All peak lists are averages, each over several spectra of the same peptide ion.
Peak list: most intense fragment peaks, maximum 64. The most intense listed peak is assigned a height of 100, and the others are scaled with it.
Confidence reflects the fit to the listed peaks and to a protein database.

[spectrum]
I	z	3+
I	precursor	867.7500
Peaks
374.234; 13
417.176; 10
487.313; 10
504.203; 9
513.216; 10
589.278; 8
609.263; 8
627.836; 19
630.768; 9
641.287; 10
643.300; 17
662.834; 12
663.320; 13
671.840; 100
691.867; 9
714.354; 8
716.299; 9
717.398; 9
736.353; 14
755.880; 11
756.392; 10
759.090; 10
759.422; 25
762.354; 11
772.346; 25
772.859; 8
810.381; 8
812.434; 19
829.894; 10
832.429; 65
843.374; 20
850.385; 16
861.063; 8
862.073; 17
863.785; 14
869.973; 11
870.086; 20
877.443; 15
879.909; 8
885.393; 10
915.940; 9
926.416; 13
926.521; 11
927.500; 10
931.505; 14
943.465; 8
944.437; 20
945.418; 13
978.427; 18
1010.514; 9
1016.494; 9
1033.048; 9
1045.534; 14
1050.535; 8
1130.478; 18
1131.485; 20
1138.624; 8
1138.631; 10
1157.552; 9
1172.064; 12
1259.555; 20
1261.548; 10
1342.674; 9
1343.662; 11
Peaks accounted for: 374.23: y3 +VQK | 487.31: y4 +L | 717.40: y6 +TE | 832.43: y7 +D | 931.51: y8 +V | 1045.53: y9 +N | 1342.67: y12 +PAE | 671.84: y12++ | 736.35: y13++ +E | 879.91: y15++ +TW | 643.30: b5 | 772.35: b6 +E | 843.37: b7 +A | 944.44: b8 +T | 1130.48: b9 +W | 1259.56: b10 +E | 1157.55: y10-NH3 | 662.83: y12-H2O++ | 663.32: y12-NH3++ | 926.42: b8-H2O | 862.07: p-NH3+++ | 417.18: int TWE | 1131.49: b9 13C | 1343.66: y12 13C
First choice: WVDIEEATWEPAENVDTELVQK (prob. 99%)
Elemental formula: C116H173N27O41; Matched intensity: 52%; Backbone bonds with an ion: 12 of 21; Order not fixed by the main ion series: W1-E5, P11-E13, T17-E18, V20-K22

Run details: Sample source (organism): Zea mays. Fragmentation by CID.